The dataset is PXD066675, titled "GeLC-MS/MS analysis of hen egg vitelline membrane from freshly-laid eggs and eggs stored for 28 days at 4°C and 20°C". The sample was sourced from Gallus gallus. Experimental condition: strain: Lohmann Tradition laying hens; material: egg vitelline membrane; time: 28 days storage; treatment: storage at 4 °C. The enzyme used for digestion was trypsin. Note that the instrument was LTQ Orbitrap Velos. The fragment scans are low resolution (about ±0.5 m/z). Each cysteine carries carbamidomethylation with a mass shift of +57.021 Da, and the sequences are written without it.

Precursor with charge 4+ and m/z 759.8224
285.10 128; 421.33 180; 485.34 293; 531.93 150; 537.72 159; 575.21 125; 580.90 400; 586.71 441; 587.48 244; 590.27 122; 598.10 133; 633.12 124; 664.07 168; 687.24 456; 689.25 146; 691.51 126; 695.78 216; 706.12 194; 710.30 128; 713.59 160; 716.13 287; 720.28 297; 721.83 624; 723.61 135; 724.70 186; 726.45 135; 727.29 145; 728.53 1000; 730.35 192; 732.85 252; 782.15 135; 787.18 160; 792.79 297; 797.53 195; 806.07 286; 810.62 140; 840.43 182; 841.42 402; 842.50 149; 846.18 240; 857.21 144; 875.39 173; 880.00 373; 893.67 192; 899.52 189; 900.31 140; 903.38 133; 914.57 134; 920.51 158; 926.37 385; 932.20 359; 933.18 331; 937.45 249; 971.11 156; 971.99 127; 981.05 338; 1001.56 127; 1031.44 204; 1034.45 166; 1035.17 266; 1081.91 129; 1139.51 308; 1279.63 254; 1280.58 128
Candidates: {"[-17.0265]-QKTCCVDTTSDFHTCQDKGGHCVSPK": "99%"}
Modifications: cyclisation to pyroglutamate on the N-terminus
Formula: C122H190N38O45S4
Monoisotopic mass: 3035.2630 Da
Error: -0.8 ppm
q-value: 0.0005
Stretches of unproven order: Q1-C4, C5-D7, T9-D11, H13-D17, C22-S24, P25-K26
Peak annotations: 421.33 -> y8^2+; 485.34 -> y9^2+; 586.71 -> y15^3+; 590.27 -> y5; 710.30 -> y6-NH3; 727.29 -> y6; 728.53 -> y13-H2O^2+; 732.85 -> b18^3+; 806.07 -> y14^2+; 841.42 -> y8; 842.50 -> y8 M+1; 846.18 -> y22^3+; 875.39 -> b7; 932.20 -> b24^3+; 1031.44 -> y18^2+; 1034.45 -> b17^2+; 1081.91 -> y19^2+; 1279.63 -> b11; 1280.58 -> b11 M+1